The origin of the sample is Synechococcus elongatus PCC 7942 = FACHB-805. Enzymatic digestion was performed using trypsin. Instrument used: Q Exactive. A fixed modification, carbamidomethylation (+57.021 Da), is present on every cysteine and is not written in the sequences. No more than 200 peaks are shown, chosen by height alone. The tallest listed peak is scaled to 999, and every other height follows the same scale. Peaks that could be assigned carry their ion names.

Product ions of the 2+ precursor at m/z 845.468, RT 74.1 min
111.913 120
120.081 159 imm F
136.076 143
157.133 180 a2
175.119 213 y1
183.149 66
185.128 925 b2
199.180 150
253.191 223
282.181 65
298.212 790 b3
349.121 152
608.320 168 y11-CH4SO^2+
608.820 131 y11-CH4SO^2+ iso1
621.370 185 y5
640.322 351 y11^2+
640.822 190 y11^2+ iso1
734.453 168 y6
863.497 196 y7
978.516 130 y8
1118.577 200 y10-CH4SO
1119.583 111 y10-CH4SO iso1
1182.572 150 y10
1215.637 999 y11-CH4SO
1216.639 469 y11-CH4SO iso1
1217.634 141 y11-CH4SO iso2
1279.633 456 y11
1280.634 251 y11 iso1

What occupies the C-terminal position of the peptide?
That is arginine (R).

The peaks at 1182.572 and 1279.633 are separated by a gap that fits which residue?
Delta = 97.061; match: proline (P) (residue mass 97.053).

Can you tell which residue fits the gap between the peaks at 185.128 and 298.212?
Observed difference: 113.084. Matching residue: leucine or isoleucine (L/I). Residue mass: 113.084.

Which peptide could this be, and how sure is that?
LAILPGM[Oxidation]DEIFSLVR - very high